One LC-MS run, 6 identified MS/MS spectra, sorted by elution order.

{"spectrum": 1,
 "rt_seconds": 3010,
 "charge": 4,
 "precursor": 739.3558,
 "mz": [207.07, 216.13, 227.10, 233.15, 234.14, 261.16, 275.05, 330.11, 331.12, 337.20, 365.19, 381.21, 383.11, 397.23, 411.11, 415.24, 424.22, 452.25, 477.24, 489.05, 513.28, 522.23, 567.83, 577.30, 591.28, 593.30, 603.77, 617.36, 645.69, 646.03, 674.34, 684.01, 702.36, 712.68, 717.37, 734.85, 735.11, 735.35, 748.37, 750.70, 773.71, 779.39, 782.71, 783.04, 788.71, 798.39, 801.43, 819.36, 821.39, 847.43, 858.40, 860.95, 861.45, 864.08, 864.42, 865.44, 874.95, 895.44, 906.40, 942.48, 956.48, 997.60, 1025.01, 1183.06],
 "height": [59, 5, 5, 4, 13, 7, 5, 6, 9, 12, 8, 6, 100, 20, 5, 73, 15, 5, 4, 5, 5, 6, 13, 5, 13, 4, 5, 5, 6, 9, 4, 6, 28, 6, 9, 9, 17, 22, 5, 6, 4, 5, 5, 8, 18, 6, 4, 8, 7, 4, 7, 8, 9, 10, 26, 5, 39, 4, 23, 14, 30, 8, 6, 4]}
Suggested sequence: RLENFGFIQFRPGGEYHSNNPEMSK
Confidence: high
Could also be: -
Share of listed intensity explained: 32%; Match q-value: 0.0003; Precursor neutral mass: 2953.394 Da
Fragment annotation:
216.13  y2-H2O
234.14  y2
365.19  y3
522.23  y9++
591.28  y5
603.77  y10++
712.68  b18+++
717.37  b6
734.85  precursor-H2O++++
735.11  precursor-NH3++++
735.35  precursor-NH3++++ M+1
750.70  b19+++
788.71  b20+++
801.43  b14-H2O++
819.36  y7
864.08  b22+++
874.95  b15++
906.40  y8
956.48  b16++
1025.01  b17++

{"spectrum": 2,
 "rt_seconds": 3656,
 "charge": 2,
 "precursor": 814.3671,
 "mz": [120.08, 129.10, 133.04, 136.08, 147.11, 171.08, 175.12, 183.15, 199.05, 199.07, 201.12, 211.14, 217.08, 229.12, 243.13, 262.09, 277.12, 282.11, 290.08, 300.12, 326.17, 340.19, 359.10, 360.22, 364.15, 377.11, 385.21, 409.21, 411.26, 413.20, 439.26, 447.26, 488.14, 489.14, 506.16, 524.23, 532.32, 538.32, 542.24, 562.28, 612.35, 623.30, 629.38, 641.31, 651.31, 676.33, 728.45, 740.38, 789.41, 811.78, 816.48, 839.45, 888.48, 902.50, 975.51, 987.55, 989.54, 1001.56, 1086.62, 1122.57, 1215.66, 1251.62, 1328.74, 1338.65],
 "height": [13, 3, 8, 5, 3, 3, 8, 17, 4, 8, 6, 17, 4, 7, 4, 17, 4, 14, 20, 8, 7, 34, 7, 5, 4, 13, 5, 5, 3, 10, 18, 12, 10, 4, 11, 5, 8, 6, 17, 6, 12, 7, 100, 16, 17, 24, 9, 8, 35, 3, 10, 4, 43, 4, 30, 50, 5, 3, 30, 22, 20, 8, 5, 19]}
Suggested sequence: C[+57.0215]ESEFC[+57.0215]SVPPFLR
Confidence: very high
Could also be: -
Share of listed intensity explained: 38%; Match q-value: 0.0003; Precursor neutral mass: 1626.720 Da
Fragment annotation:
120.08  imm. F
133.04  a1
175.12  y1
262.09  a2
290.08  b2
359.10  b3-H2O
364.15  int. SEF
377.11  b3
488.14  b4-H2O
506.16  b4
532.32  y4
612.35  y5-NH3
629.38  y5
728.45  y6
975.51  y8
1122.57  y9
1251.62  y10
1338.65  y11
Looks chimeric with: DSPLEVVVLNDSGGVK/2 at m/z 814.43, with y1 147.11, b3 300.12, y4 360.22, b4 413.20, y5 447.26, b5 542.24, y6 562.28, b6 641.31, y7 676.33, b7 740.38, y8 789.41, b8 839.45, y9 888.48, y10 987.55, y11 1086.62, y12 1215.66, y13 1328.74

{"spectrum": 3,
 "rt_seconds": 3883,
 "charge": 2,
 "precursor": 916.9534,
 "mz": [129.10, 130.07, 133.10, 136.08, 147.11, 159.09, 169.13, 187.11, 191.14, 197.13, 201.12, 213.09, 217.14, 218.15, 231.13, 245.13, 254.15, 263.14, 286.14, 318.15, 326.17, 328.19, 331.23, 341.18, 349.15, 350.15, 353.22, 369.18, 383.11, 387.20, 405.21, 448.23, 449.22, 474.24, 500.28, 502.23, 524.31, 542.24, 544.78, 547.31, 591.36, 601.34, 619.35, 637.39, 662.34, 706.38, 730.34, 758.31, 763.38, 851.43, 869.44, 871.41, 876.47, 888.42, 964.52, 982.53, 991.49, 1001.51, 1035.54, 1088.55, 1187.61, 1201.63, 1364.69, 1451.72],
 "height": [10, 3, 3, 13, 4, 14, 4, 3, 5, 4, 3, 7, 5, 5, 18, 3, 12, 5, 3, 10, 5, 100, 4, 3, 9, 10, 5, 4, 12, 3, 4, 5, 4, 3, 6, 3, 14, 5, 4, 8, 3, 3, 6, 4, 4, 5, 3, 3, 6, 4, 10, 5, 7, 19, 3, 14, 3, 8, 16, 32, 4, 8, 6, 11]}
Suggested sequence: MIWSQSVLPSNWEAGK
Confidence: high
Could also be: -
Share of listed intensity explained: 14%; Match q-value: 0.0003; Precursor neutral mass: 1831.892 Da
Fragment annotation:
129.10  y1-H2O
147.11  y1
159.09  imm. W
187.11  y2-NH3
217.14  a2
245.13  b2
851.43  y15++
888.42  y8
1001.51  y9
1187.61  y11

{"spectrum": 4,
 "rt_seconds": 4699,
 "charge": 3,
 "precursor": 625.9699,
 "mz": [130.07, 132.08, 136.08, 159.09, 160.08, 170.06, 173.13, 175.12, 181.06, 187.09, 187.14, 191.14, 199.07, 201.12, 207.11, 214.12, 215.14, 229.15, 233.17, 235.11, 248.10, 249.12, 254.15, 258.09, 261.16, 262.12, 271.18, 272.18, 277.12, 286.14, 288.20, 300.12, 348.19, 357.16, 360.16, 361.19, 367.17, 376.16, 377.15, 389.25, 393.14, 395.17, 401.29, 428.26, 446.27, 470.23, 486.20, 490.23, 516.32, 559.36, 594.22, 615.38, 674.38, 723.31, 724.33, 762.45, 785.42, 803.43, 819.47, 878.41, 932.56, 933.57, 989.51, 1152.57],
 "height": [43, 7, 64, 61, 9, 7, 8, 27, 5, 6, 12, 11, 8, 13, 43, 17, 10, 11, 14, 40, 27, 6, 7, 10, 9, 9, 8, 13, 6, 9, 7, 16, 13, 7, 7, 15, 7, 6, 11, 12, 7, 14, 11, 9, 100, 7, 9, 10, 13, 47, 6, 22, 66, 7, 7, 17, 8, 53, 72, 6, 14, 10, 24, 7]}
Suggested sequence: AYLFNDYWEDIGTIR
Confidence: very high
Could also be: -
Share of listed intensity explained: 59%; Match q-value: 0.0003; Precursor neutral mass: 1874.888 Da
Fragment annotation:
136.08  imm. Y
159.09  imm. W
175.12  y1
187.14  int. TI-CO
207.11  a2
215.14  int. TI
233.17  int. LF-CO
235.11  b2
261.16  int. LF
262.12  int. FN
271.18  y2-NH3
286.14  int. DIG
288.20  y2
348.19  b3
377.15  int. FND
389.25  y3
393.14  int. NDY
428.26  y4-H2O
446.27  y4
490.23  int. LFND
559.36  y5
594.22  int. DYWE
674.38  y6
724.33  b6
785.42  y7-H2O
803.43  y7
989.51  y8
1152.57  y9
Looks chimeric with: ESTLGFVDLLR/2 at m/z 625.34, with y3 401.29, y4 516.32, y5 615.38, y6 762.45, y7 819.47, y8 932.56

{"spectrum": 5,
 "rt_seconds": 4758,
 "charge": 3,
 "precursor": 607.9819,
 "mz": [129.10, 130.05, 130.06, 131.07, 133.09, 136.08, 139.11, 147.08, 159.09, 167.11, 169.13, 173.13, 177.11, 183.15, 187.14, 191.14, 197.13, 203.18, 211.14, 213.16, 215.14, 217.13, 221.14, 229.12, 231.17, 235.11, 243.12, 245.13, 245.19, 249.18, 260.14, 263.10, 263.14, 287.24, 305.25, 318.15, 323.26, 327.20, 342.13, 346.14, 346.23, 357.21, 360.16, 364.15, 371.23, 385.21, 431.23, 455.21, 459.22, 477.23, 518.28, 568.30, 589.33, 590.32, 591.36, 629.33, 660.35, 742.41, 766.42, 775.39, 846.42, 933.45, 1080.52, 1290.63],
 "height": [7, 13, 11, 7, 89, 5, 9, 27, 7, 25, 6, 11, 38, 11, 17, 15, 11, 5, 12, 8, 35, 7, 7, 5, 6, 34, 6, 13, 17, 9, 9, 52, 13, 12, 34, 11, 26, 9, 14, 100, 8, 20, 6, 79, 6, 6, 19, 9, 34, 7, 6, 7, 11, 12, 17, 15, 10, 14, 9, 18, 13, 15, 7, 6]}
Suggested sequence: VGIDPFLFSADAAEELK
Confidence: high
Could also be: -
Share of listed intensity explained: 13%; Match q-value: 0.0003; Precursor neutral mass: 1820.924 Da
Fragment annotation:
129.10  a2
357.21  a4
371.23  y3-H2O
385.21  b4
518.28  y4
589.33  y5
629.33  b6
660.35  y6
742.41  b7
775.39  y7
846.42  y8
933.45  y9
1080.52  y10

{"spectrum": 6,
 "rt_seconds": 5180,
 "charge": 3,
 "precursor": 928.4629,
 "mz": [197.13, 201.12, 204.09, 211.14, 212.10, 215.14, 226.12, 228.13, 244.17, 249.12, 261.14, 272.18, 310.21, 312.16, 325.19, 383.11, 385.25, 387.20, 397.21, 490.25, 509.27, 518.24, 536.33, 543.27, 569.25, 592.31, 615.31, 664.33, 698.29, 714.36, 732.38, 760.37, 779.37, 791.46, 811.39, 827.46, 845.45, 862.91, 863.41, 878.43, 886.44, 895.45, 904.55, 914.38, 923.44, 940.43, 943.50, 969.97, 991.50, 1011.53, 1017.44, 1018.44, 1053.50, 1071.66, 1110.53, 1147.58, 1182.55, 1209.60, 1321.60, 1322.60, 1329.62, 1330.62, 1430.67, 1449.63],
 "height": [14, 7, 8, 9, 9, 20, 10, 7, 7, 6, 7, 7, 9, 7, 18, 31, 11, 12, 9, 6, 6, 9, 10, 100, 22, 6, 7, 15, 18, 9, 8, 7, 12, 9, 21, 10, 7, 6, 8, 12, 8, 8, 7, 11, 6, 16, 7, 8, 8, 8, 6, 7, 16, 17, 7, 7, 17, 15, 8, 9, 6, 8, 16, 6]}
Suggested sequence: LTITSTDLPSPVQTFELEIEGDSYK
Confidence: very high
Could also be: -
Share of listed intensity explained: 37%; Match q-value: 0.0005; Precursor neutral mass: 2782.367 Da
Fragment annotation:
197.13  b2-H2O
215.14  b2
310.21  b3-H2O
325.19  int. PVQ
397.21  y3
509.27  int. PSPVQ
518.24  y9-H2O++
569.25  y5
698.29  y6
714.36  b7-H2O
732.38  b7
811.39  y7
827.46  b8-H2O
845.45  b8
940.43  y8
969.97  y17++
1011.53  b10-H2O
1053.50  y9
1182.55  y10
1329.62  y11
1330.62  y11 M+1
1430.67  y12

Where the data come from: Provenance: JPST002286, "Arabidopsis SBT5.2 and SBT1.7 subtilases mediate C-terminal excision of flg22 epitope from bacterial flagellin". Sample details: organism: Arabidopsis thaliana; strain: Columbia; material: leaf apoplastic fluid; genotype: wild type; extract: Lys-C/trypsin digest. Cleaved with trypsin. Precursors were fragmented using HCD; instrument: Q Exactive.